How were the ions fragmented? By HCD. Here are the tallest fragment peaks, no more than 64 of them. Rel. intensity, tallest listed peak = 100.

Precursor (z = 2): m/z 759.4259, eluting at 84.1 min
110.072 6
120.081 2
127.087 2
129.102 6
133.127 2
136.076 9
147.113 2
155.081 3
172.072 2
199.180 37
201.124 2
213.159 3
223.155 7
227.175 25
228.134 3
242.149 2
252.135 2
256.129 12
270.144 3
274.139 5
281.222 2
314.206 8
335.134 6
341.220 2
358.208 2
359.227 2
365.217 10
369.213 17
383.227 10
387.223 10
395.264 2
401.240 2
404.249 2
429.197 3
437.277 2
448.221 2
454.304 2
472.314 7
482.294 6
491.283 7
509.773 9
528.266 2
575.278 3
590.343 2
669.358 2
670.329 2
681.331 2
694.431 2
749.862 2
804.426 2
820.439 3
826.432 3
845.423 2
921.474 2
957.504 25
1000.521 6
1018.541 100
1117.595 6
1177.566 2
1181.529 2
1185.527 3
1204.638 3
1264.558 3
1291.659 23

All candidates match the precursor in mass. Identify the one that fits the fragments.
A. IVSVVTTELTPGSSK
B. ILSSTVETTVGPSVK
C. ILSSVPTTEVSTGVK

Option: C; peptide: ILSSVPTTEVSTGVK. The number of matched b and y ions is 2 for A, 7 for B and 14 for C.

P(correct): 0.99
Fragment ions: y10 (1018.541) | a2 (199.180) | b2 (227.175) | y13 (1291.659) | internal SSV-18 (256.129) | b4-18 (383.227) | y4-17 (387.223) | y10(2+) (509.773) | b3 (314.206) | y5 (491.283) | y10-18 (1000.521) | y11 (1117.595) | b5-18 (482.294) | y1-18 (129.102) | internal SSV (274.139) | internal PTTE (429.197) | y12 (1204.638) | y8 (820.439) | internal LS (201.124) | y9 (921.474) | b4 (401.240) | y4 (404.249) | y6 (590.343) | internal PTTEV (528.266) | y1 (147.113)